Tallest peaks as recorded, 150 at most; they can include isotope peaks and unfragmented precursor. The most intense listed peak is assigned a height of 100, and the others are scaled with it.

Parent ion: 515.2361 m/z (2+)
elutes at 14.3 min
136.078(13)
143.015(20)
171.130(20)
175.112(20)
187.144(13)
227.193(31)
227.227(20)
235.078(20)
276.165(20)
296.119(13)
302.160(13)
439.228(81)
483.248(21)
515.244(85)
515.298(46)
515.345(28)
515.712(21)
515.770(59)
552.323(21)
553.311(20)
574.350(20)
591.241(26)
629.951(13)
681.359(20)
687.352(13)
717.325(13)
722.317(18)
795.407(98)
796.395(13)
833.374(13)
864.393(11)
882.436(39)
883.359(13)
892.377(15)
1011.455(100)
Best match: M[Oxidation]SNELYTR
Posterior probability: 99%
Elemental formula: C42H68N12O16S | Error: -2.0 ppm | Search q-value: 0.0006 | Order not fixed by the main ion series: T7-R8
Fragment assignments: 136.08 -> imm. Y, 235.08 -> b2, 276.17 -> y2, 439.23 -> y3, 552.32 -> y4, 591.24 -> b5, 681.36 -> y5, 795.41 -> y6, 882.44 -> y7

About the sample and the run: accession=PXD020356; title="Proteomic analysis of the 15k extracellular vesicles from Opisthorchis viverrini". The specimen is from Opisthorchis viverrini. Conditions of this sample: material: extracellular vesicles pelleting at 15,000 g (microvesicles); extract: EV cargo (luminal) proteins. The peptides come from proteins digested with trypsin. Acquisition instrument: TripleTOF 6600.